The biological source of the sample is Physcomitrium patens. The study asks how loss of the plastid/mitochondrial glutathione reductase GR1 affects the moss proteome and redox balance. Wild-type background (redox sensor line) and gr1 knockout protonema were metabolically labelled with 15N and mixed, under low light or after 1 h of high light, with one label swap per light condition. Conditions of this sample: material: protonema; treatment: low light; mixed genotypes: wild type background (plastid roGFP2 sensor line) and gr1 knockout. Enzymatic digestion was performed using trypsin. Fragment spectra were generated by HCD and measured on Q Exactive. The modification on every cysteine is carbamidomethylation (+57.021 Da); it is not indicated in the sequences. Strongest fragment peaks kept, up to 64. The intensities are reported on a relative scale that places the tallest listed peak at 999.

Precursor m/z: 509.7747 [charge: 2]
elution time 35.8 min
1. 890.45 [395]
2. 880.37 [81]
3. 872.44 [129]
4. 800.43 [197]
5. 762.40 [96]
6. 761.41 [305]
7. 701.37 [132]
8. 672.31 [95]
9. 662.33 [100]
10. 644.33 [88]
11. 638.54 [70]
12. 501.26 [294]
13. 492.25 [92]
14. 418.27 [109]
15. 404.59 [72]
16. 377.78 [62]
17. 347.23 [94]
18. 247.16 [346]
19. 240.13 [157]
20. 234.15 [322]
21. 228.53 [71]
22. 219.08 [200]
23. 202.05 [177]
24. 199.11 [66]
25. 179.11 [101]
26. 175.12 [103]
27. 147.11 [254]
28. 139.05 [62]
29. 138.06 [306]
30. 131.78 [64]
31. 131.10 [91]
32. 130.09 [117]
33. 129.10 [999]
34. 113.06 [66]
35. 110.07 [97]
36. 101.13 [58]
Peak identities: 129.10 (y1-H2O+), 130.09 (y1-NH3+), 147.11 (y1+), 234.15 (y2+), 240.13 (b2-H2O+), 347.23 (y3+), 418.27 (y4+), 501.26 (prec-NH3++), 644.33 (y6-H2O+), 662.33 (y6+), 672.31 (b6+), 761.41 (y7+), 872.44 (b8+), 890.45 (y8+)
Top candidate: KEVEDALSK
Est. probability: 99%
Other contenders: none
Chemical formula: C43H75N11O17 | Precursor error: +0.6 ppm | Intensity explained: 57% | Bond coverage: 7 of 8 | From protein: Pyruvate dehydrogenase E1 component subunit alpha (LOC112280645, A0A7I4DNF0) | Organism: Physcomitrium patens | Precursor neutral mass: 1017.535 Da